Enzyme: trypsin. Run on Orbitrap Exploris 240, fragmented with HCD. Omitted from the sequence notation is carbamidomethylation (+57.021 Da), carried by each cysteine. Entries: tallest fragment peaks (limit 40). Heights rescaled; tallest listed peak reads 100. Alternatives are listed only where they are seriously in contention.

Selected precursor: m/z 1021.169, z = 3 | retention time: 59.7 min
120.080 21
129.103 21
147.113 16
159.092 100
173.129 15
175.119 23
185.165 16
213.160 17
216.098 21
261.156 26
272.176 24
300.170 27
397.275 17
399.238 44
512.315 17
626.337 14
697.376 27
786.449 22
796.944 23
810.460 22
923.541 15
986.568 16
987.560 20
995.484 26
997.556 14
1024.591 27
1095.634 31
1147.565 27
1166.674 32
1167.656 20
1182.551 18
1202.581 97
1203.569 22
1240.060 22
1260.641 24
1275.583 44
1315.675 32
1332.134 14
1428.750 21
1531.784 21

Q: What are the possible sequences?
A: VLWLADCDVSDSSCSSLAATLLANHSLR
Certainty: probable

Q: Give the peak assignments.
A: y1+ = 175.119, y5+ = 626.337, y6+ = 697.376, y7+ = 810.460, y8+ = 923.541, y9+ = 1024.591, y10+ = 1095.634, y11+ = 1166.674, y19++ = 995.484, y22++ = 1182.551, y23++ = 1240.060, y24++ = 1275.583, y25++ = 1332.134, b2+ = 213.160, b3+ = 399.238, b4+ = 512.315, a2+ = 185.165, int. LW-CO = 272.176, int. LW = 300.170, imm(W) = 159.092

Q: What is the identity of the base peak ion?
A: Ion: imm(W). m/z: 159.092. Corresponds to the immonium ion of tryptophan.

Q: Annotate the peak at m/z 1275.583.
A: The signal at m/z 1275.583 corresponds to y24++, namely the last 24 residues (ADCDVSDSSCSSLAATLLANHSLR), charge 2+.

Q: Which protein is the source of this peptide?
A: Ribonuclease inhibitor (RNH1, P13489), residues 374 to 401.